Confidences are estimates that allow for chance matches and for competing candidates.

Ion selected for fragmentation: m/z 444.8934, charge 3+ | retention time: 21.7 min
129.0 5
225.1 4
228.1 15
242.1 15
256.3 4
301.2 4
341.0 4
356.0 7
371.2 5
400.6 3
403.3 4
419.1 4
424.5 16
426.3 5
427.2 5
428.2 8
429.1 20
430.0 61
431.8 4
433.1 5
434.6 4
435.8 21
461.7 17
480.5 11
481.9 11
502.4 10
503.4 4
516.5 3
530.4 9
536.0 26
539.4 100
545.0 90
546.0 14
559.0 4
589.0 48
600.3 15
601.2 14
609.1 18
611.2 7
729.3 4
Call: [+57.0215]-VVDDHVEVHAR (prob. 0.85)
PTMs: carbamidomethylation on the N-terminus | Molecular formula: C56H89N19O19 | Calculated monoisotopic mass: 1331.6582 Da | Precursor mass error: +0.1 ppm | Matched intensity: 37% | Taxon: Mus musculus | Neutral mass: 1331.658 Da | Residues the ladder does not order: V8-R11
Peak assignments: 611.2 is y5+, 356.0 is y6++, 424.5 is y7++, 481.9 is y8++, 539.4 is y9++, 589.0 is y10++, 256.3 is b2+, 371.2 is b3+, 426.3 is b7++, 530.4 is y9-H2O++, 129.0 is a1+, 228.1 is a2+ or y2-H2O+

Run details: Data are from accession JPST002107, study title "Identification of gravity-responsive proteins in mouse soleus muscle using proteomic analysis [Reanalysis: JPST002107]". Taxonomy: Mus musculus. For digestion, trypsin was used. Which instrument and fragmentation? LTQ Orbitrap Elite and CID. Fragment masses are of low resolution, good to about 0.5 m/z.